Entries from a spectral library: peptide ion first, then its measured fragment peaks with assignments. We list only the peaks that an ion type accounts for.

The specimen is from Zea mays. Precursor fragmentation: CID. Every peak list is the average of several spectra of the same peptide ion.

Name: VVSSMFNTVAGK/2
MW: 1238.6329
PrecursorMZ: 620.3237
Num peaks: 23
199.1404 3 b2
275.1660 5 y3
286.1704 3 b3
355.1909 4 b4-H2O
374.2331 5 y4
475.2795 7 y5
486.2310 2 b5-H2O
512.2420 2 y10-H2O²⁺
521.2480 2 y10²⁺
561.7754 2 y11-H2O²⁺
570.7802 2 y11²⁺
589.3211 15 y6
611.3094 5 precursor-H2O²⁺
736.3878 35 y7
848.3868 2 b8-H2O
866.4014 3 b8
867.4268 19 y8
948.4370 6 b9-NH3
954.4584 23 y9
1023.4799 5 y10-H2O
1024.4784 7 y10-H2O iso1
1041.4894 100 y10
1140.5569 9 y11
Confidence: near certain

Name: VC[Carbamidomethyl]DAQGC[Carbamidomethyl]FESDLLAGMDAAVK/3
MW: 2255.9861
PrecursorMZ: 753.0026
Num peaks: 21
388.2502 6 y4
479.1699 7 internal FESD
494.1633 3 internal GC[Carbamidomethyl]FE
503.2765 6 y5
574.2185 25 b5
631.2394 8 b6
634.3101 12 y6
691.3347 79 y7
762.3703 100 y8
763.2737 3 a7
773.2589 4 b7-H2O
791.2715 21 b7
875.4531 43 y9
910.3460 3 a8
938.3389 10 b8
988.5426 8 y10
1067.3767 9 b9
1190.5896 6 y12
1269.4362 19 b11
1382.5234 5 b12
1383.5219 6 b12 iso1
Confidence: near certain

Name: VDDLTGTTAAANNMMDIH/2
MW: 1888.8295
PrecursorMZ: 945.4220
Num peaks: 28
330.1232 32 b3
384.1822 27 y3
443.2078 29 b4
515.2187 28 y4
516.2608 14 a5
526.2413 30 b5-H2O
544.2520 70 b5
601.2755 33 b6
646.2628 24 y5
684.3071 38 b7-H2O
702.3204 59 b7
724.3087 24 y14²⁺
724.8132 31 y14²⁺ iso1
760.3029 29 y6
785.3573 41 b8-H2O
803.3681 39 b8
856.3932 51 b9-H2O
874.3431 66 y7
874.4046 52 b9
936.4055 65 precursor-H2O²⁺
936.9042 83 precursor-NH3²⁺
998.4674 12 b11-H2O
1016.4159 100 y9
1016.4788 27 b11
1087.4493 58 y10
1188.4960 39 y11
1346.5658 33 y13
1447.6125 20 y14
Confidence: near certain

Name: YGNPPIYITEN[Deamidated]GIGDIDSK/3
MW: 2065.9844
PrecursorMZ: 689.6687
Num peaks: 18
335.1287 19 b3
462.2551 9 y4
575.2586 26 y11²⁺
634.2943 76 y6
642.3126 34 b6
747.3785 27 y7
788.3514 34 b7-NH3
804.4021 35 y8
805.3780 78 b7
818.3983 13 y15²⁺
866.9268 23 y16²⁺
867.4211 28 y16²⁺ iso1
918.4554 22 b8
919.4268 100 y9
1019.5241 11 b9
1048.4608 26 y10
1149.5140 30 y11
1320.5887 4 b12
Confidence: near certain